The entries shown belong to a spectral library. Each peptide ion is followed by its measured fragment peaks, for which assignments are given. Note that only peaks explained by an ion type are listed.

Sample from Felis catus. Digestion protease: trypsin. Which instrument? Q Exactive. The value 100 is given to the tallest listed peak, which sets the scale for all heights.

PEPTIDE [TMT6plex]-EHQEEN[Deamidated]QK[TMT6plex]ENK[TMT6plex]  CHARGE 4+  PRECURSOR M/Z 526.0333
  101.071  37 [Q immonium]
  102.055  11 [E immonium]
  110.071  41 [H immonium]
  230.169  100 [intact tag]
  248.639  17 [b2++]
  312.668  45 [b3++]
  331.216  12 [a1]
  359.211  52 [b1]
  368.676  9 [b4-NH3++]
  376.274  22 [y1]
  377.188  22 [b4++]
  433.200  6 [b5-NH3++]
  441.711  9 [b5++]
  468.274  19 [a2]
  488.811  19 [y4++]
  490.317  16 [y2]
  496.270  68 [b2]
  499.221  6 [b6++]
  521.528  6 [p-H2O++++]
  521.777  15 [p-NH3++++]
  522.026  9 [p-NH3++++ iso1]
  543.836  6 [y5-H2O++]
  544.329  12 [y5-NH3++]
  552.842  39 [y5++]
  601.354  5 [y3-H2O]
  610.354  26 [y6++]
  619.359  10 [y3]
  624.329  7 [b3]
  674.874  19 [y7++]
  730.394  5 [y8-H2O++]
  739.398  11 [y8++]
Conf.: 99%

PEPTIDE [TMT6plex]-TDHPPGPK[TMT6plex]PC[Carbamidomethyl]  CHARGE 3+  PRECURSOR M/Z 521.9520
  110.072  66 [H immonium]
  155.081  4 [int PG]
  179.049  4 [y1]
  230.171  100 [intact tag]
  276.102  36 [y2]
  292.155  6 [b3++]
  303.223  12 [a1]
  331.218  52 [b1]
  340.682  4 [b4++]
  408.719  4 [b6-H2O++]
  442.746  22 [y6++]
  446.246  93 [b2]
  455.318  6 [int PK[TMT6plex]]
  491.274  59 [y7++]
  512.343  11 [int GPK[TMT6plex]]
  555.308  25 [a3]
  583.305  57 [b3]
  609.392  22 [int PGPK[TMT6plex]]
  730.404  13 [y4]
  787.427  18 [y5]
  884.492  39 [y6]
Conf.: 99%